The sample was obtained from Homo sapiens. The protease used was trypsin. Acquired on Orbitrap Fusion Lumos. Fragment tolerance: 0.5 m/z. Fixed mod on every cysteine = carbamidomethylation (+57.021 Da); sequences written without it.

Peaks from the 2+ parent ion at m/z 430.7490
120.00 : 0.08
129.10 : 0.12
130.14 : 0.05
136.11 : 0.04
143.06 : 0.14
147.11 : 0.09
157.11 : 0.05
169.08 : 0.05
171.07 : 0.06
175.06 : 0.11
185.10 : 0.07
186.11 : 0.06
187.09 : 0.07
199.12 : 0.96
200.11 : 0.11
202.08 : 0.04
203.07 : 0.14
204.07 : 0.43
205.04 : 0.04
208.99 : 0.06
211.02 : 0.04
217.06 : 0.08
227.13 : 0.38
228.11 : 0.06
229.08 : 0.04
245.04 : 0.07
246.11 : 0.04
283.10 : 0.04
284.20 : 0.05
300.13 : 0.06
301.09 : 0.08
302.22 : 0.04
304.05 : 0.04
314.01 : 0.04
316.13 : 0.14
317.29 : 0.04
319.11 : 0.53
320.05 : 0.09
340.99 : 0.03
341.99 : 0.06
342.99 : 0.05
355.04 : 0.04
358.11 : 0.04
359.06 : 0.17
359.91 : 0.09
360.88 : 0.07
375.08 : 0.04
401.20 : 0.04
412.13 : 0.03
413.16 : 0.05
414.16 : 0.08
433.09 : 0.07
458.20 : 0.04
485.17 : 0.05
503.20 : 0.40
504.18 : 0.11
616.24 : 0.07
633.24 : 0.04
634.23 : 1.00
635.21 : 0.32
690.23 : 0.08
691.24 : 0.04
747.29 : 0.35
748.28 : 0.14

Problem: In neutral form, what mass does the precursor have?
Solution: By the relation M = (m/z − 1.00728) × 2, M is 859.483 Da.

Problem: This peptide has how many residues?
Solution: Number of residues: 8.

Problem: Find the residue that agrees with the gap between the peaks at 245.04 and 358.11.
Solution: Peak-to-peak difference 113.07; matches leucine or isoleucine (L/I), residue mass 113.08.

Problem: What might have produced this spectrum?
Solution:
#1 PM(+15.99)ISVLGK [85%]

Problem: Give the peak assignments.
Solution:
y2 204.07
y5 503.20
b2-H2O 227.13
y1-H2O 129.10
y5+i 504.18
y1 147.11
a2 217.06
b2 245.04
y2-NH3 187.09
y5-H2O 485.17
b3 358.11

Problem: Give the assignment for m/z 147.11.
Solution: m/z 147.11 is identified as y1, representing the last residue (K), charge 1+.

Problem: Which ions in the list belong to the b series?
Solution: b2 and b3.